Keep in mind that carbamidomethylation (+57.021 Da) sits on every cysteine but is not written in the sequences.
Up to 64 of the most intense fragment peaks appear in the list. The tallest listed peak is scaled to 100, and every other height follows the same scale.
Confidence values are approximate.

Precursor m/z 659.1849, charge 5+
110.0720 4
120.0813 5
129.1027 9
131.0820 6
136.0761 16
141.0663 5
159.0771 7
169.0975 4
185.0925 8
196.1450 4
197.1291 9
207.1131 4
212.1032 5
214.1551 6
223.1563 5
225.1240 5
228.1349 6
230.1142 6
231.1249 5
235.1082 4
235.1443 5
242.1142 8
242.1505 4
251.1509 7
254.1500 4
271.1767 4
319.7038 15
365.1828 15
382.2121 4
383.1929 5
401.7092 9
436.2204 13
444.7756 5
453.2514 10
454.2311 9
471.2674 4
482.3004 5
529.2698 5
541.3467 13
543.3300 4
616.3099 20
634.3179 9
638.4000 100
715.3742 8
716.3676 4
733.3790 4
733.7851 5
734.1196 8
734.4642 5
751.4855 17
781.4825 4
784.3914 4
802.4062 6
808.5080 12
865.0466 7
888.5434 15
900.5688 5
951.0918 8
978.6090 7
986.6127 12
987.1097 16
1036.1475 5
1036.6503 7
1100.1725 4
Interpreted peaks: y6+ = 638.40, b6-H2O+ = 616.31, y7+ = 751.49, y19++ isotope = 987.11, imm. Y = 136.08, y8+ = 888.54, y6++ = 319.70, y5+ = 541.35, y19++ = 986.61, y15++ = 808.51, b5-H2O+ = 453.25, b6+ = 634.32, b5-NH3+ = 454.23, y18++ = 951.09, b7-H2O+ = 715.37, y22+++ isotope = 734.12, int. HL = 251.15, int. GT = 159.08, y20++ isotope = 1036.65, y16++ = 865.05, int. GAV = 228.13, b8-H2O+ = 802.41, a2+ = 214.16, int. GT-CO = 131.08, int. GTA = 230.11, b4-NH3+ = 383.19, y8++ = 444.78, b2-NH3+ = 225.12, y22+++ = 733.79, y17++ = 900.57, y7-NH3+ = 734.46, int. GTA-H2O = 212.10, int. GT-H2O = 141.07, y20++ = 1036.15, int. HL-CO = 223.16, int. AY-CO = 207.11, b4-H2O+ = 382.21, imm. H = 110.07, b2+ = 242.15, y22++ = 1100.17, y5++ = 271.18, int. AY = 235.11, b7-NH3+ = 716.37
Proposed sequence: QLGTAYVSATTGAVATALGLKSLTKHLPPLVGR, 0.90
PTMs: none
Elemental formula: C148H251N41O43
Monoisotopic mass: 3290.8714 Da
Precursor error: +5.1 ppm
Explained intensity: 76%
Source protein: Sideroflexin-3 (SFXN3, Q9BWM7)
Order not fixed by the main ion series: Q1-L2, G3-Y6, V7-T11, G12-A13, G19-K25, P29-R33

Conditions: The sample under study is from Homo sapiens. Digestion of the proteins employed trypsin. These are HCD spectra.